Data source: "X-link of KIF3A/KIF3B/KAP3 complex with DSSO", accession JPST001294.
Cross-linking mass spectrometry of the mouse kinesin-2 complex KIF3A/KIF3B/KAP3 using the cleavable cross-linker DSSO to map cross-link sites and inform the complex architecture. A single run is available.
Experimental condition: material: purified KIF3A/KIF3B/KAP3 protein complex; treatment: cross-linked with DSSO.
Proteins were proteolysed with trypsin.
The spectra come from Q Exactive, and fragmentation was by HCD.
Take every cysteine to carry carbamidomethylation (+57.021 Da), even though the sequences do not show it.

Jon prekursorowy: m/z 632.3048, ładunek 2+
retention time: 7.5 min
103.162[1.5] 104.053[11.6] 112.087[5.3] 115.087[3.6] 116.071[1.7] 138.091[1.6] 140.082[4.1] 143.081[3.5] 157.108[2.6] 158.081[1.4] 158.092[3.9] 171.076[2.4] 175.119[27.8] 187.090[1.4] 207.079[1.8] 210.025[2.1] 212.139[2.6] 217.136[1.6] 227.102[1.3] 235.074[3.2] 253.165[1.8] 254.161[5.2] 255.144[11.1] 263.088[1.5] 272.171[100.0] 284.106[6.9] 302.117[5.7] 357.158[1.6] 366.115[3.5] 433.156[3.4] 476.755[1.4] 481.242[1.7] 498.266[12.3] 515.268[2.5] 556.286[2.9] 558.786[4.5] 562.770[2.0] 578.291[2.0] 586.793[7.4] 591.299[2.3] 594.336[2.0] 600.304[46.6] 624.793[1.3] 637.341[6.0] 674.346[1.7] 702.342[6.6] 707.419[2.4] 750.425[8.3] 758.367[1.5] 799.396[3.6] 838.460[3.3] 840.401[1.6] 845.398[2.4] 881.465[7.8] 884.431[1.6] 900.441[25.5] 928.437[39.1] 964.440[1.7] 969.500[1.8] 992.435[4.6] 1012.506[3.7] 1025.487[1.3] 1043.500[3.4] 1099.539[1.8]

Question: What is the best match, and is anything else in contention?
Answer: M[+15.9949]SMMIRPEPR, near certain

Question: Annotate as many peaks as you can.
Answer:
  104.053 imm. M
  112.087 imm. R-NH3
  157.108 y1-H2O+
  158.092 y1-NH3+
  171.076 b2-CH4SO+
  175.119 y1+
  207.079 a2+
  227.102 internal PE
  235.074 b2+
  254.161 y2-H2O+
  255.144 y2-NH3+
  263.088 internal MM
  272.171 y2+
  302.117 b3-CH4SO+
  366.115 b3+
  433.156 b4-CH4SO+
  481.242 y4-NH3+
  498.266 y4+
  515.268 y8++
  558.786 y9++
  600.304 p-CH4SO++
  637.341 y5-NH3+
  702.342 b6-CH4SO+
  750.425 y6-NH3+
  799.396 b7-CH4SO+
  881.465 y7-NH3+
  928.437 b8-CH4SO+
  964.440 a8+
  992.435 b8+
  1012.506 y8-NH3+
  1025.487 b9-CH4SO+
  1099.539 y9-NH3+

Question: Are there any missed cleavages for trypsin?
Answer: No, none.

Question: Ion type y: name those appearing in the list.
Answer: y1, y2, y4, y8 and y9.

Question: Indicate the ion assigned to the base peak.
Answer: The peak at m/z 272.171 is assigned to y2+, which represents the last 2 residues (PR), charge 1+.

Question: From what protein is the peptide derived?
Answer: Kinesin-like protein KIF3B (Kif3b, Q61771), residues 645 to 654.